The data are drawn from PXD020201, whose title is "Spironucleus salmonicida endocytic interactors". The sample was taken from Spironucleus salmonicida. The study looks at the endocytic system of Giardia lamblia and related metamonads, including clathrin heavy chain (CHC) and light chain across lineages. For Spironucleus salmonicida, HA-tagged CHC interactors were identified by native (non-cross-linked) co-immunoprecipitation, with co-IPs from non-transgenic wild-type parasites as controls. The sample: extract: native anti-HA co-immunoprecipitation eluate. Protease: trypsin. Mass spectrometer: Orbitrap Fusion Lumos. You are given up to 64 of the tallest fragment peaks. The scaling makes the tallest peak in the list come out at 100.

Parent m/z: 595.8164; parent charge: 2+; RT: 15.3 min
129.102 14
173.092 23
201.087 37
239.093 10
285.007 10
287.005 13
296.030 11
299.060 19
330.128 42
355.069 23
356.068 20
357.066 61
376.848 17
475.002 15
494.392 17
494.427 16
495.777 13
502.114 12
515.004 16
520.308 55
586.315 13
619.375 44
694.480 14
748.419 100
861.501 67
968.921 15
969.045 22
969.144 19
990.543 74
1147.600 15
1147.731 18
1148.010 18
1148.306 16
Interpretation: AEEIEVTGSKK, very strong
Mods: none | Formula: C50H87N13O20 | Explained intensity: 53% | Bonds covered: 5 of 10 | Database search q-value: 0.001 | Observed mass: 1189.618 Da
Labelled peaks: 129.102 -> y1-H2O, 173.092 -> a2, 201.087 -> b2, 330.128 -> b3, 495.777 -> y9(2+), 520.308 -> y5, 619.375 -> y6, 748.419 -> y7, 861.501 -> y8, 990.543 -> y9